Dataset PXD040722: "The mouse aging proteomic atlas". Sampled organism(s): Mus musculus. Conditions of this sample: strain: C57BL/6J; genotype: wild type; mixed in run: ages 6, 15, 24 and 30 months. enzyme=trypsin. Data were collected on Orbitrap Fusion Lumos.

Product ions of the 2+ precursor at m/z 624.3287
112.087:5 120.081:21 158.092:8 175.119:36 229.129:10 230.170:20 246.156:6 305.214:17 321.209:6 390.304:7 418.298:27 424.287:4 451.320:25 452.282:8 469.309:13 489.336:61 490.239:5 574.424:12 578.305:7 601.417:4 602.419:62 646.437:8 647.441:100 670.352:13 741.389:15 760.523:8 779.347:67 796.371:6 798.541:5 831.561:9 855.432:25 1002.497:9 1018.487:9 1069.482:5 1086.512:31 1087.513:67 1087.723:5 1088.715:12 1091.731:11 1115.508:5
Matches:
1. (+304.21)-FW(+31.99)ANFAR - 90%
PTMs: a TMTpro tag on the N-terminus and dioxidation on W2; Monoisotopic mass: 1246.6419 Da; Precursor error: +0.7 ppm; Intensity explained: 34%; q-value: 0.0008; Order not fixed by the main ion series: none
Explained peaks:
| m/z | ion |
|---|---|
| 779.347 | y6-17 |
| 175.119 | y1 |
| 855.432 | b4 |
| 120.081 | imm F |
| 305.214 | tag ion |
| 741.389 | b3 |
| 670.352 | b2 |
| 229.129 | y2-17 |
| 1002.497 | b5 |
| 452.282 | b1 |
| 158.092 | y1-17 |
| 578.305 | y5 |
| 246.156 | y2 |
| 796.371 | y6 |
| 490.239 | y4-17 |
| 112.087 | imm R-17 |
| 424.287 | a1 |